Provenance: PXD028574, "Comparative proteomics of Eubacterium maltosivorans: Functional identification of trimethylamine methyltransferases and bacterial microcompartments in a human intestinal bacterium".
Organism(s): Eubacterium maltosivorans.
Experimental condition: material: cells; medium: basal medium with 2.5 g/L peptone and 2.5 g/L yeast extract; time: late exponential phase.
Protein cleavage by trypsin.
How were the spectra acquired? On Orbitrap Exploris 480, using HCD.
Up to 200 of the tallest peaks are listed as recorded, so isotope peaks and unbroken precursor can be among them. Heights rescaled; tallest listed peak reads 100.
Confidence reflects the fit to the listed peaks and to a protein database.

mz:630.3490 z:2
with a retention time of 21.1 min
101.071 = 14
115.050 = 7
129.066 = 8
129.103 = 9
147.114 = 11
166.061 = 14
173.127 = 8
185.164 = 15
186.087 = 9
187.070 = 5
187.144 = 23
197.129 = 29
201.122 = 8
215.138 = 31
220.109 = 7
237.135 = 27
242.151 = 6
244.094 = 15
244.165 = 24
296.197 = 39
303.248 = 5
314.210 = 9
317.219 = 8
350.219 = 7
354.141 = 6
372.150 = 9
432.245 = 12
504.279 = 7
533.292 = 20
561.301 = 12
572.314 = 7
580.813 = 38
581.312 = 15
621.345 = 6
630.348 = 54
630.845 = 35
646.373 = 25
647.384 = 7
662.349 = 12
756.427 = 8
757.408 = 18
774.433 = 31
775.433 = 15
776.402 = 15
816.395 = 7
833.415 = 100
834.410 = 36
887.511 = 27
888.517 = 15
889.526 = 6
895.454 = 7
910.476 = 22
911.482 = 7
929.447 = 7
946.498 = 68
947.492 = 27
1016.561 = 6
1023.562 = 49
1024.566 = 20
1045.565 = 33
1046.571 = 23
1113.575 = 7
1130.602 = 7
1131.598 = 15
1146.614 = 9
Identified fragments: 147.114 = y1 +K | 244.165 = y2 +P | 504.279 = y4 +PY | 561.301 = y5 +G | 662.349 = y6 +T | 776.402 = y7 +N | 833.415 = y8 +G | 946.498 = y9 +L | 1045.565 = y10 +V | 1146.614 = y11 +T | 215.138 = b2 +LT | 314.210 = b3 +V | 756.427 = b8 | 1113.575 = b11 +PYP | 129.103 = y1-H2O | 816.395 = y8-NH3 | 197.129 = b2-H2O | 296.197 = b3-H2O | 187.144 = a2 | 621.345 = precursor-H2O(2+) | 630.348 = precursor(2+) | 173.127 = TV-CO internal | 201.122 = TV internal | 630.845 = precursor(2+) isotope | 1046.571 = y10 isotope
Rank 1: LTVLGNTGPYPK (90%)
Modifications: none | Elemental formula: C58H94N14O17 | Matched intensity: 49% | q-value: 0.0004 | From protein: MBL fold metallo-hydrolase (CPZ25_019220, A0A4V1GMI0) | Taxon: Eubacterium maltosivorans | Order not fixed by the main ion series: P9-Y10